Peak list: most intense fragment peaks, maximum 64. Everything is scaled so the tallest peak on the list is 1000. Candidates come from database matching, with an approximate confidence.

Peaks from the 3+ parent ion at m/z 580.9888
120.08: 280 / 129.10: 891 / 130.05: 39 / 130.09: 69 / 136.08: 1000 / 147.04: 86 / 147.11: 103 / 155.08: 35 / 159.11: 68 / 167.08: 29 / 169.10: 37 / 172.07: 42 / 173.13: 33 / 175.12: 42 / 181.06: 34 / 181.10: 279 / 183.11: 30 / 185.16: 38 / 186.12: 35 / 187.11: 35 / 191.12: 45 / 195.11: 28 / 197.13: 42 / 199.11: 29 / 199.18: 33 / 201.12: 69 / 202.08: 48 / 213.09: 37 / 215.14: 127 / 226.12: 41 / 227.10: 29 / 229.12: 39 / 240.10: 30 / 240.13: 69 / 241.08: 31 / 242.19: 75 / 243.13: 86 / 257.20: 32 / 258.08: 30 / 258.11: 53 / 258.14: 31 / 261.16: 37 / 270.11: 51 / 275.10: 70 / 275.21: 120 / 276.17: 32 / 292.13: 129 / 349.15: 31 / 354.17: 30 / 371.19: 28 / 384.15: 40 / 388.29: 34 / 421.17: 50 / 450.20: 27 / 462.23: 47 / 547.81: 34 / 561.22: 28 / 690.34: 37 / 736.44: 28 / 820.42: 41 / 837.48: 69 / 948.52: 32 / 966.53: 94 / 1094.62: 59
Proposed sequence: YQEIIKETSNFIKK (99%)
Modified residues: none | Cleavages seen: 9 of 13 | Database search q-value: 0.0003
Peak identities: 136.08 -> imm. Y | 129.10 -> y(1)-H2O | 120.08 -> imm. F | 292.13 -> b(2) | 215.14 -> int. EI-CO | 275.21 -> y(2) | 147.11 -> y(1) | 966.53 -> y(8) | 243.13 -> int. EI | 242.19 -> int. IK | 275.10 -> b(2)-NH3 | 240.13 -> int. KE-H2O | 837.48 -> y(7) | 130.09 -> y(1)-NH3 | 1094.62 -> y(9) | 258.11 -> int. QE | 421.17 -> b(3) | 202.08 -> int. SN | 462.23 -> int. SNFI | 388.29 -> y(3) | 547.81 -> y(9)^2 | 257.20 -> y(2)-H2O | 948.52 -> y(8)-H2O | 349.15 -> int. SNF | 258.14 -> int. KE | 736.44 -> y(6) | 450.20 -> int. TSNF

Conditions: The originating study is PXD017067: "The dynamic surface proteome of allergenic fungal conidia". Sample details: organism: Alternaria alternata; material: resting conidia. Proteolysis: trypsin. MS used: Q Exactive.